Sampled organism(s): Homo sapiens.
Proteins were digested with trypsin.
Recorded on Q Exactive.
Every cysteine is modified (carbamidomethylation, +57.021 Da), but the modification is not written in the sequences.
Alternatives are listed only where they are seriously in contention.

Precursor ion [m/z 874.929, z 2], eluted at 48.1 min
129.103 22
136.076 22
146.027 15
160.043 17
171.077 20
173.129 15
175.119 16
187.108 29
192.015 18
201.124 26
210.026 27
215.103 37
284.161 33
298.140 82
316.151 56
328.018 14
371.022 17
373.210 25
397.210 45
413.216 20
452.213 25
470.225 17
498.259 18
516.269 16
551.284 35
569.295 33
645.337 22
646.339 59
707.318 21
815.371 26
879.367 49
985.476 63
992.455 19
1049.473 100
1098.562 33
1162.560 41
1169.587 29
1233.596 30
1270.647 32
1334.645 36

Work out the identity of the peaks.
y9 at 1049.473, b3-H2O at 298.140, y9-CH4SO at 985.476, b3 at 316.151, y7 at 879.367, b4-H2O at 397.210, y10 at 1162.560, b2 at 215.103, y12 at 1334.645, b6-H2O at 569.295, y10-CH4SO at 1098.562, y12-CH4SO at 1270.647, y11 at 1233.596, a2 at 187.108, y7-CH4SO at 815.371, internal-VT at 201.124, internal-TVTA at 373.210, y1-H2O at 129.103, y5 at 707.318, y3 at 413.216, y8 at 992.455, b5-H2O at 498.259, b5 at 516.269, internal-VT-CO at 173.129

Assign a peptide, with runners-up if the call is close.
1. DVTVTAIGIGDM(ox)FHEK (prob. 99%)